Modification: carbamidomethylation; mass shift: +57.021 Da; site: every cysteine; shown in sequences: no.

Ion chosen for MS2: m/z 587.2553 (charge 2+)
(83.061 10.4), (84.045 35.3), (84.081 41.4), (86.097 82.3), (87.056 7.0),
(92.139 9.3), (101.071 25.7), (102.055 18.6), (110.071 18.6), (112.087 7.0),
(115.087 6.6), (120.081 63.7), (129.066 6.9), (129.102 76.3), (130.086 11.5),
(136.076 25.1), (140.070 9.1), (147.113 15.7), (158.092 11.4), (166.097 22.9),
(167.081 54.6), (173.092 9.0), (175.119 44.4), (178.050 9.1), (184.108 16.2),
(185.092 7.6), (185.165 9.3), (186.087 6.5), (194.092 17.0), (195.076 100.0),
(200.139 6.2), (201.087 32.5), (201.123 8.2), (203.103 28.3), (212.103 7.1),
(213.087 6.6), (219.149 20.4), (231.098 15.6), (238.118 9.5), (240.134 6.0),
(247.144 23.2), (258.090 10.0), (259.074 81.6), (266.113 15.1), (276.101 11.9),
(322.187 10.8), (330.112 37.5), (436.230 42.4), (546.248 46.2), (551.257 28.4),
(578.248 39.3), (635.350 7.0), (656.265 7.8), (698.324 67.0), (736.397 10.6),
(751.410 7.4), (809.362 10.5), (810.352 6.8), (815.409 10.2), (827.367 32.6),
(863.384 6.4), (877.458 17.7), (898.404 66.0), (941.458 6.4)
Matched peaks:
| m/z | ion |
|---|---|
| 84.045 | immonium E-H2O |
| 87.056 | immonium N |
| 101.071 | a1 |
| 102.055 | immonium E |
| 112.087 | immonium R-NH3 |
| 120.081 | immonium F |
| 158.092 | y1-NH3 |
| 175.119 | y1 |
| 212.103 | b2-CH4SO |
| 258.090 | b2-H2O |
| 259.074 | b2-NH3 |
| 276.101 | b2 |
| 322.187 | y2 |
| 330.112 | b3-NH3 |
| 436.230 | y3 |
| 551.257 | y4 |
| 578.248 | precursor-H2O(2+) |
| 698.324 | y5 |
| 809.362 | y6-H2O |
| 827.367 | y6 |
| 898.404 | y7 |
Interpretation: QM(+15.99)AEFDNFR
Conf.: 0.99
Modified residues: oxidation on M2
Formula: C50H72N14O17S
Error: +3.4 ppm
Matched intensity: 43%
Backbone bonds with an ion: 7 of 8
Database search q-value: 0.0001
Protein match: Protein GrpE (grpE, C7GAI1)
Measured neutral mass: 1172.496 Da
Order not fixed by the main ion series: Q1-M2

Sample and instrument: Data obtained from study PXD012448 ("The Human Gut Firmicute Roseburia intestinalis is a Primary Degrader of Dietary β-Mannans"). Sample from Roseburia intestinalis L1-82. The proteins were cleaved with trypsin. The instrument in this experiment was Q Exactive; ions were fragmented by HCD.